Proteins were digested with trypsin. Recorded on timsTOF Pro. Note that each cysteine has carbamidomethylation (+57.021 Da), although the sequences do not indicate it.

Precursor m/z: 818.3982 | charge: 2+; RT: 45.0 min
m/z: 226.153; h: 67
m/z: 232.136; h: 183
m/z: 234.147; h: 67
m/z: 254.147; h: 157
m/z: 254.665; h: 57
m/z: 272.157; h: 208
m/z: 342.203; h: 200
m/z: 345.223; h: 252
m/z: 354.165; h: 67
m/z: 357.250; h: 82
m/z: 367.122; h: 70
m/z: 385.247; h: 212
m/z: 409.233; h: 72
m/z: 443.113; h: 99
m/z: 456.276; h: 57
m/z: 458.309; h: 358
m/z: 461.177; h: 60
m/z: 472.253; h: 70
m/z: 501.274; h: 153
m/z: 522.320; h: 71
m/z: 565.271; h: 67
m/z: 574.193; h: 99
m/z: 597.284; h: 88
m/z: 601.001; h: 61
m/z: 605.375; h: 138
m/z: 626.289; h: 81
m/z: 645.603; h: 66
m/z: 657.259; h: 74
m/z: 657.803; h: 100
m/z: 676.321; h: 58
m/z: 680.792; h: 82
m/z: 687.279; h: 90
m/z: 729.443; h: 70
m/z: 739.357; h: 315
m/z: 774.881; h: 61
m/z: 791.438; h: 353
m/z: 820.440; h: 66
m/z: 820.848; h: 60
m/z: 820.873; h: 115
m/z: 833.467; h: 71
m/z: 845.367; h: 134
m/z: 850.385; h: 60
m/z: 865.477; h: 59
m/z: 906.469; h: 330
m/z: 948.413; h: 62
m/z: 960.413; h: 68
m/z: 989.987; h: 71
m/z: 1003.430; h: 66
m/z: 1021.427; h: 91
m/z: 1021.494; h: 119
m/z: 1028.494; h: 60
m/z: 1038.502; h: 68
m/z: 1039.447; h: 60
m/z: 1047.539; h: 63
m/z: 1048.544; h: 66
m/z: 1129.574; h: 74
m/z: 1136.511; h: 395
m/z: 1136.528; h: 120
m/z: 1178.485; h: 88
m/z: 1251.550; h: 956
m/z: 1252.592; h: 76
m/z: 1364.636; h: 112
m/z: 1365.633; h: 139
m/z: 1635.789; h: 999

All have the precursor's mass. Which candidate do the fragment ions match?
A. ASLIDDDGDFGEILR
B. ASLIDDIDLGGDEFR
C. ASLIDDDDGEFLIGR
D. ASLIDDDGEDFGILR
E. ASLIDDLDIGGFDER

Option C: ASLIDDDDGEFLIGR. A count of matched b and y ions gives 9 for A, 8 for B, 16 for C, 12 for D and 8 for E.

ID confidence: very strong, 99%
Fragment assignments: 232.14 (y2), 254.15 (b3-H2O), 272.16 (b3), 342.20 (int LID), 345.22 (y3), 357.25 (a4), 385.25 (b4), 458.31 (y4), 597.28 (b6-H2O), 605.38 (y5), 626.29 (y11(2+)), 739.36 (y13(2+)), 791.44 (y7), 845.37 (b8), 906.47 (y8), 1021.49 (y9), 1136.53 (y10), 1178.49 (b11), 1251.55 (y11), 1364.64 (y12), 1365.63 (y12+i), 1635.79 (precursor)